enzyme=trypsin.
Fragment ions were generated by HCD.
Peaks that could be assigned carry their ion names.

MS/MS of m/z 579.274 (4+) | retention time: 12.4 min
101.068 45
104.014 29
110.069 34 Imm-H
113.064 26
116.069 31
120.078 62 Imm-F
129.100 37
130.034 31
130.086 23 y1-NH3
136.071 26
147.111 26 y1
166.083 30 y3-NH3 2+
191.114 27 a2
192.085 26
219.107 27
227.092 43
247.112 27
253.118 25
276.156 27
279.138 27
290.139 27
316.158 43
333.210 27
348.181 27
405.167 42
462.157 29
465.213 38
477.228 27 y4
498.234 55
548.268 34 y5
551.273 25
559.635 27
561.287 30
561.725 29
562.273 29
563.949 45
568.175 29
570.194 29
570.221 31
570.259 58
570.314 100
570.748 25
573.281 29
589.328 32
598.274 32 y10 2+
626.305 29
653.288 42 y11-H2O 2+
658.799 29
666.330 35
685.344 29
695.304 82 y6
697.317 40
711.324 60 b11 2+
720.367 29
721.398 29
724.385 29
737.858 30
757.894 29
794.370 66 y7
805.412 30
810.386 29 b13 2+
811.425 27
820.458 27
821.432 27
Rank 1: AFQYHSKEQQC[Propionamide]VVM[Oxidation]AENSK - doubtful, 35% or something else - leaning, 65%